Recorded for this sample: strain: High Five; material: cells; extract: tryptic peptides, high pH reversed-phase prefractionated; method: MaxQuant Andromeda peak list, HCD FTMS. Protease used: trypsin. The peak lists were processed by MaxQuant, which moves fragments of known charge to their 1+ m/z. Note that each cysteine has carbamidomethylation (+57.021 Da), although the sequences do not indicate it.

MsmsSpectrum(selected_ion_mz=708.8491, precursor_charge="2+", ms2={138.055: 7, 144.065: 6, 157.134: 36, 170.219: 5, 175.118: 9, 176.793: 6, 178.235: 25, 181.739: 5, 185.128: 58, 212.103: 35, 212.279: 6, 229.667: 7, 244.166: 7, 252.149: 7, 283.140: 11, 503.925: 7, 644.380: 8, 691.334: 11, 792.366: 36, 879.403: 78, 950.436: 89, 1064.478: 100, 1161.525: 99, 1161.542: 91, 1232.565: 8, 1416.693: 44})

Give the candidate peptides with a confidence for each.
ALAPNASTCNLER 99%

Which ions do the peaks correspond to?
157.134: a2 | 175.118: y1 | 185.128: b2 | 212.103: internal PN | 283.140: internal APN | 792.366: y6 | 879.403: y7 | 950.436: y8 | 1064.478: y9 | 1161.525: y10 | 1232.565: y11 | 1416.693: precursor

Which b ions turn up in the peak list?
b2.

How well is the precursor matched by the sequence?
Referenced to the computed m/z of 708.8486, the error is +0.7 ppm.

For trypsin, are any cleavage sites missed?
There are none.

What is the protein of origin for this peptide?
Coatomer subunit beta' (LOC113504086, A0A7E5WNS7, Trichoplusia ni), residues 841 to 853.